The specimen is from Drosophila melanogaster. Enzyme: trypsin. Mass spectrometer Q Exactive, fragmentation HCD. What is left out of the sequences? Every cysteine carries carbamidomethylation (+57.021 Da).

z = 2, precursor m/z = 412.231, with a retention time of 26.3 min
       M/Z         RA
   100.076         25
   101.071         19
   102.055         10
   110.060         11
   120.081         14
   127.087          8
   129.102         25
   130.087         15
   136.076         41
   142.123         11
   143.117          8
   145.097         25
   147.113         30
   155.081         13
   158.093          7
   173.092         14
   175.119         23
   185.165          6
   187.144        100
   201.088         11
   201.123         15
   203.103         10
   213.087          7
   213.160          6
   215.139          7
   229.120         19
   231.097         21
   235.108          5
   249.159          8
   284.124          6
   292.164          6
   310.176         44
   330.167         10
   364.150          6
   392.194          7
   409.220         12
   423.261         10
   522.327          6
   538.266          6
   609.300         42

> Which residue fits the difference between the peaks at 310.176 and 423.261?
The residue mass of leucine or isoleucine (L/I) is 113.084, which matches the gap of 113.085.

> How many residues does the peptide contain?
The peptide has 7 residues.

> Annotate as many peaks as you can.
[(310.176, "y(2)"), (136.076, "immonium Y"), (147.113, "y(1)"), (145.097, "a(2)"), (129.102, "y(1)-H2O"), (130.087, "y(1)-NH3"), (173.092, "b(2)"), (155.081, "b(2)-H2O"), (102.055, "immonium E"), (330.167, "TEV internal"), (423.261, "y(3)"), (284.124, "b(3)-H2O"), (522.327, "y(4)"), (292.164, "y(2)-H2O")]

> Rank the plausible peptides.
ATEVIYK [0.99]

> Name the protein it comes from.
ADP,ATP carrier protein (sesB, Q26365), residues 260 to 266.

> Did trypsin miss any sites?
The peptide contains none.